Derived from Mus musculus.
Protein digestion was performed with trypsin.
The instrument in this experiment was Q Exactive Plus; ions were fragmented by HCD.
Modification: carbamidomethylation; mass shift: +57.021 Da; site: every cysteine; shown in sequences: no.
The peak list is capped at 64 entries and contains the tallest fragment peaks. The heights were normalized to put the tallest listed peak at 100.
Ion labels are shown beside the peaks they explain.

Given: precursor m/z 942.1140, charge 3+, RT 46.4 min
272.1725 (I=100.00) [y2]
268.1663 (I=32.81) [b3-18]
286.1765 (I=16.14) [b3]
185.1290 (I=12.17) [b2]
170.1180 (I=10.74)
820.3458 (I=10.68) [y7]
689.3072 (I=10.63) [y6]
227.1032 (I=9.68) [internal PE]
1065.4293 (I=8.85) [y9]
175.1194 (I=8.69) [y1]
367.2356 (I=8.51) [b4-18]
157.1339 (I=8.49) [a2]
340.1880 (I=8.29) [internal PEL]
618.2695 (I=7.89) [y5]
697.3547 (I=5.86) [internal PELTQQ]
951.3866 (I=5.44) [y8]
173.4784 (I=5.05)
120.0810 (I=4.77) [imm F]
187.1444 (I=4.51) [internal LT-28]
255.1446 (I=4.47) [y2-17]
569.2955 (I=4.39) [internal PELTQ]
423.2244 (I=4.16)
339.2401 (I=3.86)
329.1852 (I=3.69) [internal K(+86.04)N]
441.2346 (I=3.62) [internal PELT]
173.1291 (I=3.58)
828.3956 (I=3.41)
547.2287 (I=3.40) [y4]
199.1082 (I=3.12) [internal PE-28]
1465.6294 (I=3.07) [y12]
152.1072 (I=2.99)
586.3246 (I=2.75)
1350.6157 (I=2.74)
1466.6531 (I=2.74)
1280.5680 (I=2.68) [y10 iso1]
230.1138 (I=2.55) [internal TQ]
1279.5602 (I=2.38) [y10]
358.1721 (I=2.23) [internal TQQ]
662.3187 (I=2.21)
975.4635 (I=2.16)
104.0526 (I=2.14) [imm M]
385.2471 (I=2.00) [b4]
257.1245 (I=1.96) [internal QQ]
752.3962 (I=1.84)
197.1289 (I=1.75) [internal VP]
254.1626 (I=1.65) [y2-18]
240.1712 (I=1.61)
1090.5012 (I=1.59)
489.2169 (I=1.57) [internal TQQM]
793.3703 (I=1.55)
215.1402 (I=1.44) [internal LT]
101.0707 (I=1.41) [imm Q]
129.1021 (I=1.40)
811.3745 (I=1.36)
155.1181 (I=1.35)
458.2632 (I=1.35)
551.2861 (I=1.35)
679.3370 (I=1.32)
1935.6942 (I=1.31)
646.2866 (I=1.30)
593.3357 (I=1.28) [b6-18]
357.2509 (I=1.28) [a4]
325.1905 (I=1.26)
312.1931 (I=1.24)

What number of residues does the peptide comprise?
The peptide has 24 residues.

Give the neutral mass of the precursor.
With 1.00728 as the proton mass, (m/z − 1.00728) × 3 = 2823.320 Da.

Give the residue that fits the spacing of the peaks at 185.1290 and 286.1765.
A difference of 101.0475 is observed; it matches threonine (T), residue mass 101.0477.

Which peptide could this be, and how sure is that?
ALTVPELTQQMFDAK(+86.04)NMMAACDPR
Estimated confidence: good
Next best: none found

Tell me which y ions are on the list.
y1, y2, y4, y5, y6, y7, y8, y9, y10 and y12.

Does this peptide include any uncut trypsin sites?
The peptide contains none.

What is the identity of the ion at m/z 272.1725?
You are looking at y2 at m/z 272.1725, which corresponds to the last 2 residues (PR), charge 1+.